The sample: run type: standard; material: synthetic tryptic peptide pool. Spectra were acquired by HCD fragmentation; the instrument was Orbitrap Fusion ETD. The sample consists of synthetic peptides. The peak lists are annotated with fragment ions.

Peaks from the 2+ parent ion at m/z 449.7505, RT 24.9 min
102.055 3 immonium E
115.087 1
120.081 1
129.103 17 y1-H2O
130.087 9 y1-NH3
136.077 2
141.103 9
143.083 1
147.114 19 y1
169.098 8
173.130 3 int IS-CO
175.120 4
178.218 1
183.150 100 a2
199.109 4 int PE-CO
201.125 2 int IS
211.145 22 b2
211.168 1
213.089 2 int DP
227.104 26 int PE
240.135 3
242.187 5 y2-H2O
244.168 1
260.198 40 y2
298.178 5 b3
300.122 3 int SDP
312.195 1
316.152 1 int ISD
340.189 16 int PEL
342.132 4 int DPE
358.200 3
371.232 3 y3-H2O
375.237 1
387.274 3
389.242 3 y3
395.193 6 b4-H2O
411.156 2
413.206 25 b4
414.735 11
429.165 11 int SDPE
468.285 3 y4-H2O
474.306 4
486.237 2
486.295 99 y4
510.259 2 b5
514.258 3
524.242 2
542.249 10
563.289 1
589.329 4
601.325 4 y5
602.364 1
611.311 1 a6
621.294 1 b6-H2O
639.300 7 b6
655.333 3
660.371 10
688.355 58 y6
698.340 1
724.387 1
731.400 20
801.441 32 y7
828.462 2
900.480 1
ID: PISDPELK
How sure: near certain, 99%
Monoisotopic mass: 897.4807 Da
Bond coverage: 7 of 7
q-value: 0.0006
Order not fixed by the main ion series: none